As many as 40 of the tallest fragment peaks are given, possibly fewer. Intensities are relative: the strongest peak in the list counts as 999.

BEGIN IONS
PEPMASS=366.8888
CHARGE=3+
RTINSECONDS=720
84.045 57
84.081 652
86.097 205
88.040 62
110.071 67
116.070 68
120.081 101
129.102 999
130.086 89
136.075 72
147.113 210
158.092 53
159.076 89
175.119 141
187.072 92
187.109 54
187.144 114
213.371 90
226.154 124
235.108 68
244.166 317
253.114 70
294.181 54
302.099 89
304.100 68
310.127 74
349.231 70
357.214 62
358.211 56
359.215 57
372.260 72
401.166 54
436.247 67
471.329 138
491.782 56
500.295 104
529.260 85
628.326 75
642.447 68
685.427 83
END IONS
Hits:
1) VKGEDVVKPK: 99%
Calculated mass: 1097.6445 Da
Cleavages seen: 8 of 9
Marked peaks: 129.102 (y1-H2O); 84.081 (imm(K-NH3)); 244.166 (y2); 147.113 (y1); 471.329 (y4); 226.154 (y2-H2O); 500.295 (y9++); 302.099 (internal GED); 130.086 (y1-NH3); 529.260 (b5); 685.427 (y6); 628.326 (b6); 372.260 (y3); 436.247 (y8++); 88.040 (imm(D)); 84.045 (imm(E-H2O)); 491.782 (y9-NH3++); 401.166 (internal GEDV)

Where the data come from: Sample from Maribacter sp. MAR_2009_72. The peptides come from proteins digested with trypsin. Tandem mass spectra were obtained on Q Exactive HF by means of HCD fragmentation.